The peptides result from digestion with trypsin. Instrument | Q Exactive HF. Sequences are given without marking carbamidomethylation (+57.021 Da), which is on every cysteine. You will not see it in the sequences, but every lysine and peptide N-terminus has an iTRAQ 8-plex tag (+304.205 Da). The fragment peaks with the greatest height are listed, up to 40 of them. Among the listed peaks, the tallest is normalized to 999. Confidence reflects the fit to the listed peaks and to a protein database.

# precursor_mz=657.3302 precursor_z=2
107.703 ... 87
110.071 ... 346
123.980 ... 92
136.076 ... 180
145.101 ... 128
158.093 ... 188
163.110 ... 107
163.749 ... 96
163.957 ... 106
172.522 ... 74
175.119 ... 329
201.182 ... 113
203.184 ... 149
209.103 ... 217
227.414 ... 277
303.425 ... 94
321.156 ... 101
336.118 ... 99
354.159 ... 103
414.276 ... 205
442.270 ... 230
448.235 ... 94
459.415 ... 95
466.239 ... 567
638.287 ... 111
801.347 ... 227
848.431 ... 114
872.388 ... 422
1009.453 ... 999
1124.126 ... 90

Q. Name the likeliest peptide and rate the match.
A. HAYGDQYR
Match confidence: almost certain, 99%

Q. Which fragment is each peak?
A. 110.071 -> immonium H | 136.076 -> immonium Y | 158.093 -> y1-NH3 | 175.119 -> y1 | 321.156 -> y2-NH3 | 336.118 -> YGD internal | 414.276 -> a1 | 442.270 -> b1 | 466.239 -> y3 | 638.287 -> y5 | 801.347 -> y6 | 872.388 -> y7

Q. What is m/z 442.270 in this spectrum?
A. The m/z 442.270 peak is b1, meaning the first residue (H), charge 1+.

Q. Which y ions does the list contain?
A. y1, y3, y5, y6 and y7.

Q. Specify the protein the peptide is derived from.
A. Isocitrate dehydrogenase [NADP] (IDH1, A0A452F4R6), residues 133 to 140.

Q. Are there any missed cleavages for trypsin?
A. No site was missed.